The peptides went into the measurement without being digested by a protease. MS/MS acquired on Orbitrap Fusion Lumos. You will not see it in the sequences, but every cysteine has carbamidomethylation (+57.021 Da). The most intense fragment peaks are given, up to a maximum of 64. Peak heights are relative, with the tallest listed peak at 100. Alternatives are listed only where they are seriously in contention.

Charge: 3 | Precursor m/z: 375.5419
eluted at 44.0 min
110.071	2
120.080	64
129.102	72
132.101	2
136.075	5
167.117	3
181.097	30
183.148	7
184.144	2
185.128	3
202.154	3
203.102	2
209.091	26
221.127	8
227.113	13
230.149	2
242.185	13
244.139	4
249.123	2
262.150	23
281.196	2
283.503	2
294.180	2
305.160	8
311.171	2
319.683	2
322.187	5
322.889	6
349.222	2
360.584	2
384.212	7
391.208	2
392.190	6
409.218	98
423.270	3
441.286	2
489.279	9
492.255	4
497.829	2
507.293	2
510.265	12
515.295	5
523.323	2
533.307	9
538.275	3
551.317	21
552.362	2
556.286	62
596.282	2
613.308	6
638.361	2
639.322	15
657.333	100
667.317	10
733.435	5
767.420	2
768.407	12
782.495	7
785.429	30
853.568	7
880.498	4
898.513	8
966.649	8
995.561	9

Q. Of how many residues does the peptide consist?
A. It has 9 residues.

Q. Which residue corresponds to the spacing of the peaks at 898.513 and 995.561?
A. That is a gap of 97.048, so it matches proline (P) (residue mass 97.053).

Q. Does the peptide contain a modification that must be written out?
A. Negative.

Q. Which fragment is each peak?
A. imm. F 120.08, int KT-CO 202.15, b2-H2O 209.09, int TF-CO 221.13, int KT 230.15, int IK 242.19, int SR 244.14, int TF 249.12, y2-NH3 305.16, y2 322.19, y6-H2O²⁺ 384.21, y3-H2O 391.21, y3-NH3 392.19, y3 409.22, y8-H2O²⁺ 489.28, int TFSR 492.26, y4-H2O 538.28, b5-H2O 551.32, y4 556.29, y5-H2O 639.32, y5 657.33, y6-H2O 767.42, y6-NH3 768.41, y6 785.43, y7-H2O 880.50, y7 898.51, y8 995.56

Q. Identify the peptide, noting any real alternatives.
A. EPIKTFSRF
Conf.: firm

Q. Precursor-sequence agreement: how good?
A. The calculated value is m/z 375.5415, and the resulting error is +1.1 ppm.

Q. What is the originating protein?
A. U3 small nucleolar RNA-associated protein 15 homolog (UTP15, Q8TED0, Homo sapiens), residues 71 to 79.